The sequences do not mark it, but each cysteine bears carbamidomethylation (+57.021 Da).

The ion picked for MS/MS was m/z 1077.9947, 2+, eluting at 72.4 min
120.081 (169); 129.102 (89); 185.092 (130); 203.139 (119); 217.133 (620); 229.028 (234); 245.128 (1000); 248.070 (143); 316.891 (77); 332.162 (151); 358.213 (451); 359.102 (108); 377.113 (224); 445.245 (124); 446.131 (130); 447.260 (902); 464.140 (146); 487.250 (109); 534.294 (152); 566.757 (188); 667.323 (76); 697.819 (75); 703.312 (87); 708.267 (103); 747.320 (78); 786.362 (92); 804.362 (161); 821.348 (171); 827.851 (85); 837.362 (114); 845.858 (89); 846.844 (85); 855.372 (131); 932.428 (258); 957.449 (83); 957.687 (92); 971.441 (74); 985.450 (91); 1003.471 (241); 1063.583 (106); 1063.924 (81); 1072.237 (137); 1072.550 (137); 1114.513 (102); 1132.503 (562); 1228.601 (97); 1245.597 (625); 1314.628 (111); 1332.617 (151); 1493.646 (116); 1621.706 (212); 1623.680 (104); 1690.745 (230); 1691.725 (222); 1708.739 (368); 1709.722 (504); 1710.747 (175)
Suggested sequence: KATGEESTQAEISCESPFLA - very high
Molecular formula: C90H143N23O36S
Theoretical neutral mass: 2153.9787 Da
Bond coverage: 12 of 19
Protein match: Microtubule-associated protein 2 (MAP2, P11137)
Residues: 773-792
Residues the ladder does not order: K1-G4, E6-S7, C14-E15, P17-F18, L19-A20
Marked peaks: 120.081 is imm(F); 185.092 is internal SP; 203.139 is y2; 217.133 is internal PF-CO; 245.128 is internal PF; 248.070 is internal SC; 332.162 is internal SPF; 358.213 is b4; 359.102 is internal SCE-H2O; 377.113 is internal SCE; 445.245 is internal SPFL; 447.260 is y4; 487.250 is b5; 534.294 is y5; 566.757 is b11++; 703.312 is b7; 786.362 is b8-H2O; 804.362 is b8; 845.858 is b16-H2O++; 932.428 is b9; 985.450 is b10-H2O; 1003.471 is b10; 1114.513 is b11-H2O; 1132.503 is b11; 1245.597 is b12; 1314.628 is b13-H2O; 1332.617 is b13; 1621.706 is b15; 1690.745 is b16-H2O; 1691.725 is b16-NH3; 1708.739 is b16

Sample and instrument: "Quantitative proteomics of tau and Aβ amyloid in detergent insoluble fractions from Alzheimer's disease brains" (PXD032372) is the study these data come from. Material from Homo sapiens was analysed. The sample: material: frontal cortex; clinical group: Alzheimer's disease. Proteolytic enzyme: Lys-N. Instrument and fragmentation method: Orbitrap Eclipse, HCD.